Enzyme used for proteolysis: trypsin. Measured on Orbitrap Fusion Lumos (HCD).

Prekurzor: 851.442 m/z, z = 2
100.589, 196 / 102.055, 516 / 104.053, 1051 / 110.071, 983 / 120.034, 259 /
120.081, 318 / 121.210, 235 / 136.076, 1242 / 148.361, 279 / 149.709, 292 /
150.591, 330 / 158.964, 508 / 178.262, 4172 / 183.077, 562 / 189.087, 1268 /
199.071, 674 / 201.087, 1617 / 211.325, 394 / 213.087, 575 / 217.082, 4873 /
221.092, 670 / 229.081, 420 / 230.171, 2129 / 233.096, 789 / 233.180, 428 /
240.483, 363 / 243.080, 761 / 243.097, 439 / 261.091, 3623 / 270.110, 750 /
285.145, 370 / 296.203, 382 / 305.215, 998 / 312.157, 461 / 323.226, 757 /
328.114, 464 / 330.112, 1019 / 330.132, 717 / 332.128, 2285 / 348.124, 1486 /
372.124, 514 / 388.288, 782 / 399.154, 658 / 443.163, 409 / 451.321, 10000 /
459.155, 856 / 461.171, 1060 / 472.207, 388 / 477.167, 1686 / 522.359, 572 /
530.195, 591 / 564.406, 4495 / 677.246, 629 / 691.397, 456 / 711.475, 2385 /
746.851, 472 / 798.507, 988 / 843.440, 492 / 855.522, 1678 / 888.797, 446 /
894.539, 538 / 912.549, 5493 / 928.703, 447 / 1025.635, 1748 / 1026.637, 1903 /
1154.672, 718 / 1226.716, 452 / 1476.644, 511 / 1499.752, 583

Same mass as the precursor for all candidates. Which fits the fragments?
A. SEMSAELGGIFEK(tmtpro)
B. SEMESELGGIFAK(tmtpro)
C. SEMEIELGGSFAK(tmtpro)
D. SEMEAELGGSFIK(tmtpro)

Best fit: D
Tally of matched b and y ions: 3 for A, 5 for B, 5 for C and 12 for D.

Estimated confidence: very high
Peaks accounted for: {"102.055": "immonium E", "104.053": "immonium M", "120.081": "immonium F", "183.077": "int EA-H2O", "189.087": "a2", "199.071": "b2-H2O", "201.087": "int EA", "217.082": "b2", "233.096": "int EM-CO", "243.080": "int EM-H2O", "261.091": "int EM", "305.215": "whole tag", "330.112": "b3-H2O", "330.132": "int EAE", "332.128": "int MEA", "348.124": "b3", "451.321": "y1", "459.155": "b4-H2O", "461.171": "int EMEA", "477.167": "b4", "530.195": "b5-H2O", "564.406": "y2", "677.246": "b6", "711.475": "y3", "798.507": "y4", "855.522": "y5", "894.539": "y6-H2O", "912.549": "y6", "1025.635": "y7", "1026.637": "y7 isotope", "1154.672": "y8"}